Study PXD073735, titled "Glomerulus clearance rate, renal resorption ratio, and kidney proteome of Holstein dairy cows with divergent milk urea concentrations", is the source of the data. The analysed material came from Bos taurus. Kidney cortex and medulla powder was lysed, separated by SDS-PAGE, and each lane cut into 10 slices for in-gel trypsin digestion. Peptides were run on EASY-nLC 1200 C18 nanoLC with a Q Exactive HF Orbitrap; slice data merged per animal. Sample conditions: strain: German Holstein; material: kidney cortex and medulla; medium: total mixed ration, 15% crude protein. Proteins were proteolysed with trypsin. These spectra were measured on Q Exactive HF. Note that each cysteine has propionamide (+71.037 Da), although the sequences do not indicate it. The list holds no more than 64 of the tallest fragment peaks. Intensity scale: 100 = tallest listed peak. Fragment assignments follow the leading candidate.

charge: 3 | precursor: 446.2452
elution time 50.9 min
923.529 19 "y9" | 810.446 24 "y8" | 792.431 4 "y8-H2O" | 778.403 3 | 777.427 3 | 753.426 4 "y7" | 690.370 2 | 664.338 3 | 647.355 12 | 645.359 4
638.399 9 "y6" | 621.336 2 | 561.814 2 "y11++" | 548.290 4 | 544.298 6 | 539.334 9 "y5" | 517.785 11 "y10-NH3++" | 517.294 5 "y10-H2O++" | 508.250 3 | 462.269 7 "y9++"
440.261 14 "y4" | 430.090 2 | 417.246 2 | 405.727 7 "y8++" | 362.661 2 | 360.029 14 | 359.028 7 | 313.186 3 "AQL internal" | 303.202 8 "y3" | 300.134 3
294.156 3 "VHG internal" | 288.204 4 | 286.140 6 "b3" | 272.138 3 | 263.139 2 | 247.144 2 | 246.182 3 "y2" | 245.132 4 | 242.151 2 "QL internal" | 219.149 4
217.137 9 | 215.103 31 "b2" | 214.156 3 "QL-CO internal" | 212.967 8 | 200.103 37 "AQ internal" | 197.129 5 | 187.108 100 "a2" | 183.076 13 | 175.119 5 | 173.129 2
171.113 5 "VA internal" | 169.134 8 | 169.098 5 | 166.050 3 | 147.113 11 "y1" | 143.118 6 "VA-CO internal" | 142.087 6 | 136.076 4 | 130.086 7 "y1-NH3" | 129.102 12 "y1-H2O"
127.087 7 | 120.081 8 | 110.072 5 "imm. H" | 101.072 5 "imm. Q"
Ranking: {"DVAQLGDVVHGVK": "high"}
Modifications: none
Molecular formula: C58H97N17O19
Calculated mass: 1335.7147 Da
Mass error: -0.7 ppm
Cleavages seen: 11 of 12
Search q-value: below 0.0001